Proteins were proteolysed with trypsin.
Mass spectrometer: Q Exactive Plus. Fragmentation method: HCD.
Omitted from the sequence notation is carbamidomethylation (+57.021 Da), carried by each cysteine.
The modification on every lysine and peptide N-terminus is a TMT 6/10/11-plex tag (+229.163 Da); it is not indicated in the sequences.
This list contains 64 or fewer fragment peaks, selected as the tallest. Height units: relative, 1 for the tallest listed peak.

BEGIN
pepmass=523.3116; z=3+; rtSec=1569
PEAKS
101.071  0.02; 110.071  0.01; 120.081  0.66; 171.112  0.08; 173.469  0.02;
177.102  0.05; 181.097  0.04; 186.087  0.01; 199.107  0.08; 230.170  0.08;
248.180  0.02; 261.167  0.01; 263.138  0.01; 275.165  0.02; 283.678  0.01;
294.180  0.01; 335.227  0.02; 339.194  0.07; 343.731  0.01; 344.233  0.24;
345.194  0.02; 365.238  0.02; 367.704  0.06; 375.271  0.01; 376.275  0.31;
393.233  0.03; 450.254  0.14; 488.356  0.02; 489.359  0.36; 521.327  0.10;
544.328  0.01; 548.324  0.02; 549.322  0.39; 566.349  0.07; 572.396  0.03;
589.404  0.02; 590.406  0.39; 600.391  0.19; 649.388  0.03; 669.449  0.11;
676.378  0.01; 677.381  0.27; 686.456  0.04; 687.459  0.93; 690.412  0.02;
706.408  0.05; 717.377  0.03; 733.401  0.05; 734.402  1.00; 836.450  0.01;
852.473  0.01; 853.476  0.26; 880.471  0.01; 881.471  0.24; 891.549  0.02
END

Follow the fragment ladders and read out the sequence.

The precursor at m/z 523.3116, charge 3+, has a neutral mass of 1566.913 Da.

The y ions, taken from the C-terminus, build up from water plus a proton (19.018):
y1 376.275: +357.257 = K(+229.16)
y2 489.359: +113.084 = L/I
y3 590.406: +101.047 = T
y4 687.459: +97.053 = P
y6 891.549: +204.090 = a gap that could be F + G
MH+ minus the last y ion: 676.37 = an unread stretch

b ladder, read from the N-terminal end, beginning with a proton (1.007):
b1 393.233: +392.226 = Y with the terminal +229.16
b2 450.254: +57.021 = G
b3 549.322: +99.068 = V
b4 677.381: +128.059 = Q
b5 734.402: +57.021 = G
b6 881.471: +147.069 = F

So the match is YGVQGFPTLK, and its mass works out to 1566.918 Da. The steps do not tell L from I, so the letters chosen there are not shown by the ladders.

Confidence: confident
Annotation: 376.28 = y1, 489.36 = y2, 590.41 = y3, 687.46 = y4, 344.23 = y4²⁺, 891.55 = y6, 393.23 = b1, 450.25 = b2, 549.32 = b3, 677.38 = b4, 734.40 = b5, 881.47 = b6, 572.40 = y3-H2O, 669.45 = y4-H2O, 335.23 = y4-H2O²⁺, 717.38 = b5-NH3, 365.24 = a1, 521.33 = a3, 649.39 = a4, 706.41 = a5, 853.48 = a6, 171.11 = int(PT-CO), 181.10 = int(PT-H2O), 186.09 = int(QG), 199.11 = int(PT), 101.07 = imm. Q, 120.08 = imm. F, 230.17 = intact tag